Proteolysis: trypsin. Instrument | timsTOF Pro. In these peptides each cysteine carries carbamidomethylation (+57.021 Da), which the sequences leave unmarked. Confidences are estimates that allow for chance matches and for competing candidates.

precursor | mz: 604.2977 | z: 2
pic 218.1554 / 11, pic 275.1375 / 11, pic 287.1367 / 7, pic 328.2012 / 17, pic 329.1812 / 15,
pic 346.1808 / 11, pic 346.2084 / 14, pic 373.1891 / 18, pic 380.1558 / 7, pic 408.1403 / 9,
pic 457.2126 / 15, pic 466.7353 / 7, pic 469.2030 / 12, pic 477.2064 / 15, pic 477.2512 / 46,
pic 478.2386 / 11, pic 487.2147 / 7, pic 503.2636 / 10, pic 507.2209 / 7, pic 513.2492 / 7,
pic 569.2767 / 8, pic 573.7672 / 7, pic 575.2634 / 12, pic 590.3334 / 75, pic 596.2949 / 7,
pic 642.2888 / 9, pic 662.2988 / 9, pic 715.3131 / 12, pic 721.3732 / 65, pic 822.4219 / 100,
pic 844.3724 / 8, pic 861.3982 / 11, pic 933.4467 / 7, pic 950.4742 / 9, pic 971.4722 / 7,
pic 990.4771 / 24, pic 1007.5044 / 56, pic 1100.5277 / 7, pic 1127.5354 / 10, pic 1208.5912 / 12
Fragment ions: y7 = 822.4219 | y5 = 590.3334 | y6 = 721.3732 | y9 = 1007.5044 | y4 = 477.2512 | y9-17 = 990.4771 | int(LMQ) = 373.1891 | y3-17 = 329.1812 | y3 = 346.2084 | b5-18 = 469.2030 | int(TML) = 346.1808 | y8 = 950.4742 | b8-18 = 844.3724 | y8-17 = 933.4467 | y8-18(2+) = 466.7353 | int(GQT) = 287.1367 | b5 = 487.2147
Peptide call: AEGQTMLMQAK (0.99)
Chemical formula: C49H86N14O17S2 | Calculated mass: 1206.5737 Da | Mass error: +5.9 ppm | Cleavages seen: 7 of 10 | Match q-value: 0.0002 | Neutral mass: 1206.581 Da